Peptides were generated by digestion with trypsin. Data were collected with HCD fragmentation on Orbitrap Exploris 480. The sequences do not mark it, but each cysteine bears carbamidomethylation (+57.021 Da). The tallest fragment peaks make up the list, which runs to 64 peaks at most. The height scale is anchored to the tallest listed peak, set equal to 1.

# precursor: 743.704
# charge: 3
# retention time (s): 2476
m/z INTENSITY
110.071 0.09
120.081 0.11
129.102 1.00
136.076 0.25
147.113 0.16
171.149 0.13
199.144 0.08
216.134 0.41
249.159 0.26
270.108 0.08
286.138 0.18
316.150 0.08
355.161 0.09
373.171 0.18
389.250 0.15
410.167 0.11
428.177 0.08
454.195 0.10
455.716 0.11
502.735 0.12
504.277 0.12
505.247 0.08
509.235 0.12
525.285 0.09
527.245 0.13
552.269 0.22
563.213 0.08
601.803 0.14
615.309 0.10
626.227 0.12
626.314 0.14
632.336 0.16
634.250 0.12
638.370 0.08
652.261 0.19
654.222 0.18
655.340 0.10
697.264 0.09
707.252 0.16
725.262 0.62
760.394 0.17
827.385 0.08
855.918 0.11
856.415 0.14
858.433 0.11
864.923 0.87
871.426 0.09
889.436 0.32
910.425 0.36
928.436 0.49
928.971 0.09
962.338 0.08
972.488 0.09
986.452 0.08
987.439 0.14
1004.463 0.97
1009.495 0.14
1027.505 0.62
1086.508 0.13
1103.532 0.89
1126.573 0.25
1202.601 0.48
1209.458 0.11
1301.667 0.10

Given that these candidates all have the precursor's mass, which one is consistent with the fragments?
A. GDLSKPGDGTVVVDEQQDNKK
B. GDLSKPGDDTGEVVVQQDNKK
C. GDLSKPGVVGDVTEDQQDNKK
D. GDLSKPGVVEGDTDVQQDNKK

GDLSKPGDGTVVVDEQQDNKK (A). Compare the matched b and y ions: 23 for A, 12 for B, 13 for C and 11 for D.

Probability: 99%
Annotation:
y(1)-H2O: 129.102
y(1): 147.113
int(VV-CO): 171.149
int(VV): 199.144
int(SK): 216.134
int(PGD): 270.108
b(3): 286.138
int(DLS): 316.150
b(4)-H2O: 355.161
b(4): 373.171
y(3): 389.250
int(PGDGT): 428.177
b(10)-H2O^2: 455.716
y(8)^2: 502.735
y(4): 504.277
b(11)-H2O^2: 505.247
int(PGDGTV): 527.245
y(9)^2: 552.269
y(10)^2: 601.803
y(5)-NH3: 615.309
y(5): 632.336
b(7): 655.340
y(6): 760.394
b(9): 827.385
y(16)-H2O^2: 855.918
y(16)-NH3^2: 856.415
y(16)^2: 864.923
y(7)-H2O: 871.426
y(7): 889.436
b(10)-H2O: 910.425
b(10): 928.436
y(17)^2: 928.971
y(18)^2: 972.488
y(8)-H2O: 986.452
y(8)-NH3: 987.439
y(8): 1004.463
b(11)-H2O: 1009.495
b(11): 1027.505
y(9)-NH3: 1086.508
y(9): 1103.532
b(12): 1126.573
y(10): 1202.601
y(11): 1301.667